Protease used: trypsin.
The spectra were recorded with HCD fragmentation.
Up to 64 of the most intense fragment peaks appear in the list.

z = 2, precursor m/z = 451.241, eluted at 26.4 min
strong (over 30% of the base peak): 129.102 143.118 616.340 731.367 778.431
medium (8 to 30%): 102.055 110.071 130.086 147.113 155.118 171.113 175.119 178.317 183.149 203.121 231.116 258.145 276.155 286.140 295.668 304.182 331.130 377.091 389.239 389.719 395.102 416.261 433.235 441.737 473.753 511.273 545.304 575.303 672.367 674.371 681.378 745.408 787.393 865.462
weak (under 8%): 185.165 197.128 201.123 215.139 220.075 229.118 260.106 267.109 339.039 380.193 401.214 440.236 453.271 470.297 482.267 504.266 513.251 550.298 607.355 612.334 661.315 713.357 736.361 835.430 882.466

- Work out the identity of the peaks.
  731.367 y6, 143.118 a2, 616.340 y5, 171.113 b2, 545.304 y4, 175.119 y1, 286.140 b3, 416.261 y3, 102.055 E immonium, 258.145 a3, 713.357 y6-H2O

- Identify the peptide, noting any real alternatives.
  GLDAEQIR - 0.98
Apparently also in the isolation window: KVIEHAVADLEK [z=3] - 147.113 y1, 276.155 y2, 389.239 y3, 470.297 b4, 504.266 y4, 575.303 y5, 607.355 b5, 674.371 y6, 745.408 y7, 882.466 y8